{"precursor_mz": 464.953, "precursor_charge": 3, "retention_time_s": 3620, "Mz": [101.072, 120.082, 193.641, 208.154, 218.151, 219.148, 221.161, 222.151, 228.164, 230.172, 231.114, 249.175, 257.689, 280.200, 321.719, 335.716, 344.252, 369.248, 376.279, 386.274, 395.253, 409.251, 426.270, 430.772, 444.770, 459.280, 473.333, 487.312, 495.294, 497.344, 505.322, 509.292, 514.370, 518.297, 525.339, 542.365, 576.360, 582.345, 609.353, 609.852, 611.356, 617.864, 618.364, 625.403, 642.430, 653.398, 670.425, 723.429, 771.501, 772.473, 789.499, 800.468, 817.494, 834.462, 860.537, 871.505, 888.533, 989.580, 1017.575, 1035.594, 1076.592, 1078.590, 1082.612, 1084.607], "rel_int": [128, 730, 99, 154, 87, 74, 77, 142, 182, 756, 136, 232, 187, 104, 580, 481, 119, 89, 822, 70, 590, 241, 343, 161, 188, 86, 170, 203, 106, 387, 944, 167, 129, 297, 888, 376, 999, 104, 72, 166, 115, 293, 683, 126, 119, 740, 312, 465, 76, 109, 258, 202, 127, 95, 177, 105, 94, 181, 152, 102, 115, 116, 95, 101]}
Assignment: (tmt)-RGVQFAEK(tmt) (prob. 0.99)
Formula: C57[13C]8H107N15[15N]2O16; Share of listed intensity explained: 64%; Bond coverage: 7 of 7; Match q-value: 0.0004; Protein: Methyl-accepting chemotaxis sensory transducer (Dhaf_4362, B8FVG5); Location: 94-101; Organism: Desulfitobacterium hafniense
Peak assignments: y1 = 376.279, y2 = 505.322, y3 = 576.360, y4 = 723.429, b1 = 386.274, b1++ = 193.641, b2++ = 222.151, b3 = 542.365, b4 = 670.425, b4++ = 335.716, b5 = 817.494, b5++ = 409.251, b6 = 888.533, b6++ = 444.770, b7 = 1017.575, b7++ = 509.292, y2-H2O = 487.312, y5-NH3 = 834.462, b2-NH3 = 426.270, b3-NH3 = 525.339, b4-NH3 = 653.398, b5-NH3 = 800.468, b6-NH3 = 871.505, a3 = 514.370, a4 = 642.430, a5 = 789.499, a6 = 860.537, a7 = 989.580, parent-NH3+++ = 459.280, imm Q = 101.072, imm F = 120.082, whole tag = 230.172

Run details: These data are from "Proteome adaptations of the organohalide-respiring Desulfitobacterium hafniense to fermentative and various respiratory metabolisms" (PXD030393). The sample comes from Desulfitobacterium hafniense DCB-2. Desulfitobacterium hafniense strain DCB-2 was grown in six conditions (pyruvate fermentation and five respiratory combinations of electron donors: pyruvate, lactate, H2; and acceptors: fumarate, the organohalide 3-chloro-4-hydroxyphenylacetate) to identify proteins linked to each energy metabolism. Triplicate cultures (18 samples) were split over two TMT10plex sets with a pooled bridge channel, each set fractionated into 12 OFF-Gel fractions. The sample: strain: DCB-2; material: cells; extract: OFF-Gel peptide fraction; fraction: 12. Digestion protease: trypsin. MS2 spectra: HCD, acquired on Orbitrap Fusion Lumos.